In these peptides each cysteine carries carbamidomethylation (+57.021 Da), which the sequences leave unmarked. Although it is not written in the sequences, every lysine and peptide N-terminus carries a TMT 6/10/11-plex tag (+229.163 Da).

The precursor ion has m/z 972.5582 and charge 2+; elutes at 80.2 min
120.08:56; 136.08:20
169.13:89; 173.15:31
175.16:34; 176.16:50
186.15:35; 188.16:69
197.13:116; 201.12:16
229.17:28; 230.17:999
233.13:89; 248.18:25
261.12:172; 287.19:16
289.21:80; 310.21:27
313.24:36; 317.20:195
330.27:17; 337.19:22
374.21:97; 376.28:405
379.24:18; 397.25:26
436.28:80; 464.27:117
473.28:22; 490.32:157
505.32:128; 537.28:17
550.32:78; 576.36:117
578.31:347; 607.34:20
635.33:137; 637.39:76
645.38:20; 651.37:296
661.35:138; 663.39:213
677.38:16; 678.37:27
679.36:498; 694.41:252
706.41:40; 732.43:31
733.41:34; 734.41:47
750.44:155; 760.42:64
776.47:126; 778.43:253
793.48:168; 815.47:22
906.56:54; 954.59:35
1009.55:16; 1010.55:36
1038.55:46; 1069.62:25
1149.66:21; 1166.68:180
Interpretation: SFNTVPYIVGFNK
Confidence: 99%
Other contenders: nothing close
Formula: C87[13C]8H144N18[15N]2O23
Calculated mass: 1943.0922 Da
Precursor mass error: +4.9 ppm
Intensity explained: 79%
Backbone bonds with an ion: 12 of 12
Measured neutral mass: 1943.102 Da
Matched peaks: y1 +K = 376.28, y2 +N = 490.32, y3 +F = 637.39, y4 +G = 694.41, y5 +V = 793.48, y6 +I = 906.56, y7 +Y = 1069.62, y8 +P = 1166.68, b1 +S = 317.20, b2 +F = 464.27, b3 +N = 578.31, b4 +T = 679.36, b5 +V = 778.43, b7 +PY = 1038.55, y4-NH3 = 677.38, y8-NH3 = 1149.66, b4-H2O = 661.35, b5-H2O = 760.42, a1 = 289.21, a2 = 436.28, a3 = 550.32, a4 = 651.37, a5 = 750.44, a7 = 1010.55, int VP-CO = 169.13, int VP = 197.13, int TV = 201.12, int PY-CO = 233.13, int PY = 261.12, int PYI = 374.21, int VPYI = 473.28, immonium F = 120.08, immonium Y = 136.08, tag ion = 230.17

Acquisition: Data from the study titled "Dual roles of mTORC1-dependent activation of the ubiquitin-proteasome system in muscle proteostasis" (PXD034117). The specimen is from Mus musculus. The sample: material: skeletal muscle. Protease used: trypsin. Instrument of acquisition: Q Exactive HF.